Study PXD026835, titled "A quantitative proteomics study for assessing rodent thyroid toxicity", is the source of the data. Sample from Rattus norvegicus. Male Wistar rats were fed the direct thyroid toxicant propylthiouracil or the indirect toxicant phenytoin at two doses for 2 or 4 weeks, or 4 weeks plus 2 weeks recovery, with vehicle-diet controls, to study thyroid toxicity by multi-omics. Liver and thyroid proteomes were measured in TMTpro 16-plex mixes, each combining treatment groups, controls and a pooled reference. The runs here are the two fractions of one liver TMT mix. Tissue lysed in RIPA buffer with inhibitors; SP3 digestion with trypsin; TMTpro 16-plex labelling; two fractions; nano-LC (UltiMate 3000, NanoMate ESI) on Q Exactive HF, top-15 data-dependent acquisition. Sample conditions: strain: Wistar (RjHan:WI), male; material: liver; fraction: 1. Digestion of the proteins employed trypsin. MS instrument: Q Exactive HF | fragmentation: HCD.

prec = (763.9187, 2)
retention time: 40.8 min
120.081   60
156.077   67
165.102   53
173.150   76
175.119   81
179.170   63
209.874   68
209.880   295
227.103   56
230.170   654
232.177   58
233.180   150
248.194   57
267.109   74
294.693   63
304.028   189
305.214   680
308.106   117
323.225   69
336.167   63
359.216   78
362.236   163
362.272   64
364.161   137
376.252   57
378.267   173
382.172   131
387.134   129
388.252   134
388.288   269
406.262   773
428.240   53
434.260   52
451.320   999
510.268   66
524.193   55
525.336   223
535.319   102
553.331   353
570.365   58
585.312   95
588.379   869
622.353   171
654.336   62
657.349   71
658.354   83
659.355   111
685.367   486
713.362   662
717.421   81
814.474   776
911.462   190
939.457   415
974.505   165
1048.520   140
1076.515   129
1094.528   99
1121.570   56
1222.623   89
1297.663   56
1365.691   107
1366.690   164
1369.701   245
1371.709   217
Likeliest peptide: [TMTpro]-TFC[Carbamidomethyl]PEHK[TMTpro], 99%
Precursor mass error: +1.3 ppm; Matched intensity: 63%; Bond coverage: 6 of 6; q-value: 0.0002; Source protein: Fatty acid synthase (Fasn, P12785); Residues: 1873-1879; Species: Rattus norvegicus; Order not fixed by the main ion series: none
Interpreted peaks:
120.081 Imm-F
227.103 int PE
267.109 int EH
305.214 cleaved tag
308.106 int FC[Carbamidomethyl]
364.161 int PEH
378.267 a1
387.134 int C[Carbamidomethyl]PE
406.262 b1
451.320 y1
524.193 int C[Carbamidomethyl]PEH
525.336 a2
535.319 b2-H2O
553.331 b2
570.365 y2-H2O
588.379 y2
685.367 a3
713.362 b3
717.421 y3
814.474 y4
911.462 a5
939.457 b5
974.505 y5
1048.520 a6
1076.515 b6
1121.570 y6